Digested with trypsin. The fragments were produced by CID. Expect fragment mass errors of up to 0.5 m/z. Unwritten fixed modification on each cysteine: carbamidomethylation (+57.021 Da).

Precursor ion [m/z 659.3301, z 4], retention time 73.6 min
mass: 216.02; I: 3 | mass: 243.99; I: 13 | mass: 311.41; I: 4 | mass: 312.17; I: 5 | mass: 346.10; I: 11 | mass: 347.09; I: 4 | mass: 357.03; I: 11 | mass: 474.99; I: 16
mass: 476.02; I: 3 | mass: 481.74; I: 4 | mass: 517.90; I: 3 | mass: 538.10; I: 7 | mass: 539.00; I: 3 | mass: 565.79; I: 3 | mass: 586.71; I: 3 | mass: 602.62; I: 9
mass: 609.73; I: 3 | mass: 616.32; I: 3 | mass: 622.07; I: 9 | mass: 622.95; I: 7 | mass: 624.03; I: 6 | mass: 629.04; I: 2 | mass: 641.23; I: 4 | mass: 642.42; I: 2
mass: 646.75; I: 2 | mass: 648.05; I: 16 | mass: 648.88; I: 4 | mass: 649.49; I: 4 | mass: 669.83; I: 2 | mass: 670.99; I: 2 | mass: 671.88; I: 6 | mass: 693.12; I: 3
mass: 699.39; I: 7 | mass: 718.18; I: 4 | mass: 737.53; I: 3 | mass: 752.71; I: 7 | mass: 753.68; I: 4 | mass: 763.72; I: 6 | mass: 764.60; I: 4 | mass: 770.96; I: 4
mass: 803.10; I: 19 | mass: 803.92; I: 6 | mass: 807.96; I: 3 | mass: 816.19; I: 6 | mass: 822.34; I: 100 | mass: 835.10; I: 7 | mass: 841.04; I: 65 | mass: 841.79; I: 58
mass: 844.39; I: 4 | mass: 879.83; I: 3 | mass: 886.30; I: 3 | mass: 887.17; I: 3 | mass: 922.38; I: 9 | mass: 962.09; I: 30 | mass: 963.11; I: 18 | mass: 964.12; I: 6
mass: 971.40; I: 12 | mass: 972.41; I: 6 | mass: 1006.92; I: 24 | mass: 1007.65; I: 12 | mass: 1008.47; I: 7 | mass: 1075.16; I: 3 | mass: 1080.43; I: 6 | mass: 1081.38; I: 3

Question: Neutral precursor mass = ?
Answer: 2633.291 Da [(m/z − 1.00728) × 4].

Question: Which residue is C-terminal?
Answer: Arginine, written R.

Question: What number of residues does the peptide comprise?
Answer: Its length is 24 residues.

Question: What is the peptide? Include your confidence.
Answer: LGGPVDILHLDAHPDIYDAFEGNR
Conf.: 99%
Could also be: nothing close

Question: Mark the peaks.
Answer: y3 346.10 | y4 474.99 | y5 622.07 | y6 693.12 | y13(2+) 752.71 | y21(3+) 803.10 | y22(3+) 822.34 | y23(3+) 841.04 | b13(2+) 669.83 | b18(3+) 648.05 | b19(2+) 1006.92 | b20(2+) 1080.43 | y8 or b18(2+) 971.40 | y4 isotope 476.02